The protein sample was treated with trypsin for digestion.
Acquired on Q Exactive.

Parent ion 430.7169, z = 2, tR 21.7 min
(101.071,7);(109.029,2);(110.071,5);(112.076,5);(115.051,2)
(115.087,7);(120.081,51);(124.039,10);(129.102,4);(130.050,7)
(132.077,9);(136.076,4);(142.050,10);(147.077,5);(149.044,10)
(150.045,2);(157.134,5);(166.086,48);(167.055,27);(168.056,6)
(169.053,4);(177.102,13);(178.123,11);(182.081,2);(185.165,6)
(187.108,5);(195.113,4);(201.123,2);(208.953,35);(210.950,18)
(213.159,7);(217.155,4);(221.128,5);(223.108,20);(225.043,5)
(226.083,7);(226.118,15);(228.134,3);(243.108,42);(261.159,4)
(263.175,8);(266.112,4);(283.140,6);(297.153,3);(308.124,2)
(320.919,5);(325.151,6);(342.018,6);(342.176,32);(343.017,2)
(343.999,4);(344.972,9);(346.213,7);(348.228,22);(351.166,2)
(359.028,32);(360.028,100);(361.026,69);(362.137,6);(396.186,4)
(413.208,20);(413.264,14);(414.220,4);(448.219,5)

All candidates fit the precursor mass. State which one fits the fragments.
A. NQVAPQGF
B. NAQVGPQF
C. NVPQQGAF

It is A, NQVAPQGF. Matched b and y fragment ions: 6 for A, 3 for B and 1 for C.

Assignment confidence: 99%
Fragment matches: 101.071: immonium Q; 120.081: immonium F; 166.086: y1; 223.108: y2; 226.083: b2-NH3; 243.108: b2; 283.140: int(PQG); 297.153: int(APQ); 325.151: b3-NH3; 342.176: b3; 351.166: y3; 396.186: b4-NH3; 448.219: y4